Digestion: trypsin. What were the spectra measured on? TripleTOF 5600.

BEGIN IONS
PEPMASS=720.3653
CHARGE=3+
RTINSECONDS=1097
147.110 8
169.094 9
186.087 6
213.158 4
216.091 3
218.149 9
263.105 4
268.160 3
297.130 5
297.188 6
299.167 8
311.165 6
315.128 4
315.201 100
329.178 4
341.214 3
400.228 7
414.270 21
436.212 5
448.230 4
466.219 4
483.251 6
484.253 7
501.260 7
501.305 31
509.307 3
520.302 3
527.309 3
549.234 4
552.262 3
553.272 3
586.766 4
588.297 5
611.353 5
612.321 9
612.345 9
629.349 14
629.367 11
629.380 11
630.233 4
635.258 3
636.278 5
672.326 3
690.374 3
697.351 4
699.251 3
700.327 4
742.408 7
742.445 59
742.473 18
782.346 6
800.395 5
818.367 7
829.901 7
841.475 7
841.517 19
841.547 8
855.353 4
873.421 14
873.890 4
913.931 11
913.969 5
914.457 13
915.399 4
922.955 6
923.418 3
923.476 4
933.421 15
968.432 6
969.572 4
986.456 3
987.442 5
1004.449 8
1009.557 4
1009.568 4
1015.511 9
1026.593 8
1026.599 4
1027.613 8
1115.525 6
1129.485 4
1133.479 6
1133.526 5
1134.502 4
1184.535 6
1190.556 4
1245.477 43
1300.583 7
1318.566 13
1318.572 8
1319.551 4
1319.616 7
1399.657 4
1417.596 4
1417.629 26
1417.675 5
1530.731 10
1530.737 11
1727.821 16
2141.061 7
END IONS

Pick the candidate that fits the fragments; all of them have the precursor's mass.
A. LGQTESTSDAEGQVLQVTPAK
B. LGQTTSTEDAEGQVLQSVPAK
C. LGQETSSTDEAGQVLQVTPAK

Option B, LGQTTSTEDAEGQVLQSVPAK.

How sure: firm
Labelled peaks:
315.201: y3
742.445: y7
501.305: y5
1417.629: b14
414.270: y4
841.517: y8
1727.821: b17-H2O
933.421: b9
629.367: y6
1530.731: b15
218.149: y2
612.345: y6-NH3
1004.449: b10
1026.593: y10
147.110: y1
299.167: b3
1318.572: b13
501.260: b5
829.901: y16^2
1300.583: b13-H2O
483.251: b5-H2O
1133.479: b11
186.087: int(GQ)
588.297: b6
611.353: y6-H2O
987.442: b10-NH3
1009.568: y10-NH3
213.158: int(VL)
1399.657: b14-H2O
969.572: y9
915.399: b9-H2O
315.128: int(EGQ)
986.456: b10-H2O
672.326: b7-NH3